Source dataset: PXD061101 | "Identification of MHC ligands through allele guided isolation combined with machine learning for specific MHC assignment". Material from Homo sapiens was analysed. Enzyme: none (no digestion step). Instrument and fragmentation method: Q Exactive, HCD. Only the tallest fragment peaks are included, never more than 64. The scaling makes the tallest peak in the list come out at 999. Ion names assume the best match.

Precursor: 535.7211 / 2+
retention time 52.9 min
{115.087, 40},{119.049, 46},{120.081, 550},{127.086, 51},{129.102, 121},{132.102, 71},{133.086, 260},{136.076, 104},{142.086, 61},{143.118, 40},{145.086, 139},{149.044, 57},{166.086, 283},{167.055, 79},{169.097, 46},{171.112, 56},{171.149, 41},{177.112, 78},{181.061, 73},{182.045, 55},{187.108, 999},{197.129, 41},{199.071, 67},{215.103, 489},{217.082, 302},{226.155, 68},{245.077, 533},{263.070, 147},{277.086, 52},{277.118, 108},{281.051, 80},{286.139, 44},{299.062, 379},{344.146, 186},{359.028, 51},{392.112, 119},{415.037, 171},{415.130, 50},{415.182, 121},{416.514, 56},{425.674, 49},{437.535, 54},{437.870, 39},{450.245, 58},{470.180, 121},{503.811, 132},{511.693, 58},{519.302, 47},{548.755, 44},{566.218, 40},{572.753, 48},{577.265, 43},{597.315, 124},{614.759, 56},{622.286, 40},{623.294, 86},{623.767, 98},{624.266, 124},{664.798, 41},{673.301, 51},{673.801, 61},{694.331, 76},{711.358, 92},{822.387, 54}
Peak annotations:
120.081  immonium F
245.077  b2
217.082  a2
166.086  y1
344.146  b3
415.182  b4
392.112  int. DM(+15.99)E
277.118  y2-H2O
286.139  int. AVD
First choice: DEVAVDM(+15.99)EF [confident]
Mods: oxidation on M7
Molecular formula: C45H67N9O19S
Precursor error: +0.2 ppm
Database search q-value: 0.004
Neutral mass: 1069.428 Da